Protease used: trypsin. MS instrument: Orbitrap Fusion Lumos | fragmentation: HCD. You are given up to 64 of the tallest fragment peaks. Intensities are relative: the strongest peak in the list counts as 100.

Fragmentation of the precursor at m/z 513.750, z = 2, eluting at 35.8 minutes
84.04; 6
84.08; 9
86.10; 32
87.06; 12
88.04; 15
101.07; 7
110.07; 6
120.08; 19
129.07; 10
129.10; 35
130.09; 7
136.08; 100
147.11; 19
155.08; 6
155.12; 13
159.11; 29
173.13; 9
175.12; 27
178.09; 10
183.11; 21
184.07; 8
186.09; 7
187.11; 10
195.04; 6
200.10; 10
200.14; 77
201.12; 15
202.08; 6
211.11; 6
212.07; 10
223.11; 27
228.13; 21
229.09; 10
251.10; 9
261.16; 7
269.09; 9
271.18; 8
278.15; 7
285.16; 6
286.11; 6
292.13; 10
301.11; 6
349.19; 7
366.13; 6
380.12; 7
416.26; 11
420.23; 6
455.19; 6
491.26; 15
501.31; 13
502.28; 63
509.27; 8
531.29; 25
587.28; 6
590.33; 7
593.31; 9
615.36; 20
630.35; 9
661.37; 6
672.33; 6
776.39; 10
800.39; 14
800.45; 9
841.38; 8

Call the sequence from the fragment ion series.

In neutral form, the 2+ precursor at m/z 513.750 has a mass of 1025.485 Da.

The y series goes from the C-terminus, and its starting value is water plus a proton (19.018):
y1 147.11: +128.09 = K
y2 278.15: +131.04 = M
y3 349.19: +71.04 = A
y4 420.23: +71.04 = A
y5 491.26: +71.03 = A
y6 590.33: +99.07 = V
y7 661.37: +71.04 = A
y8 776.39: +115.02 = D
Last y -> MH+ (whole peptide): 250.10 = a gap that could be S + Y

b ladder (N-terminus first), start = proton (1.007):
b2 251.10: +250.09 = a gap that could be C + F, or S + Y
b3 366.13: +115.03 = D

Partial sequence: {250.09}DAVAAAMK.

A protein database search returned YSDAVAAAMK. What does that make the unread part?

Gap 250.09 -> YS (250.095)
Its calculated mass is 1025.485 Da, and the precursor gives 1025.485.

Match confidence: very high
Annotated peaks: 147.11 -> y1, 278.15 -> y2, 349.19 -> y3, 420.23 -> y4, 491.26 -> y5, 590.33 -> y6, 661.37 -> y7, 776.39 -> y8, 251.10 -> b2, 366.13 -> b3, 129.10 -> y1-H2O, 130.09 -> y1-NH3, 223.11 -> a2, 84.08 -> Imm-K-NH3, 88.04 -> Imm-D, 136.08 -> Imm-Y